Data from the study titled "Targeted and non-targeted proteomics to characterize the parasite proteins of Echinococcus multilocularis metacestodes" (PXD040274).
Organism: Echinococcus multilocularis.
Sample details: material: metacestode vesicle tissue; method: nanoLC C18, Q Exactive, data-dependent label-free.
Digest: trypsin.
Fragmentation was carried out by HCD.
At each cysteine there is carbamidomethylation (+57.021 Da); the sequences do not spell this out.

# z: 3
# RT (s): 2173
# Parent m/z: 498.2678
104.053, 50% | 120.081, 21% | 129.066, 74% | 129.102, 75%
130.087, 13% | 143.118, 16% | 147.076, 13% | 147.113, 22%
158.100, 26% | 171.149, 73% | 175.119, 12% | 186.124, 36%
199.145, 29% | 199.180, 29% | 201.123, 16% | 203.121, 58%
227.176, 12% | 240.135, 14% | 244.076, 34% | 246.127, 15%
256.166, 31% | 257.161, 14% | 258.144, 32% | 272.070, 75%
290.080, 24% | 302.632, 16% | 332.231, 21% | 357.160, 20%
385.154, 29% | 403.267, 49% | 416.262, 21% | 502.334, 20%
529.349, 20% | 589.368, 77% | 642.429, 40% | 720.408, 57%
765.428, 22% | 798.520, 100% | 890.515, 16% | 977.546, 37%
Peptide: ECILSGLMSVAGKK - 99%
Modifications: only the fixed ones
Precursor mass error: +1.8 ppm
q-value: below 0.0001
Protein match: Rab GDP dissociation inhibitor (EmuJ_000767200, A0A068YD19)
Residues: 16-29
Protein's organism: Echinococcus multilocularis
Precursor neutral mass: 1491.782 Da
Order taken from the database: E1-C2, G6-L7, G12-K13
Marked peaks:
imm M	104.05
y1-H2O	129.10
y1-NH3	130.09
y1	147.11
internal LSG-H2O	240.14
internal AGK	257.16
internal LSG	258.14
b2-H2O	272.07
b2	290.08
y3	332.23
b3-H2O	385.15
y4	403.27
y5	502.33
y6	589.37
y7	720.41
y9	890.52
y10	977.55
Looks chimeric with: VVGVLLGALR, charge 2, m/z 498.83; its peaks: y1 175.12, b2 199.15, b3 256.17, y4 416.26, y5 529.35, y6 642.43, y8 798.52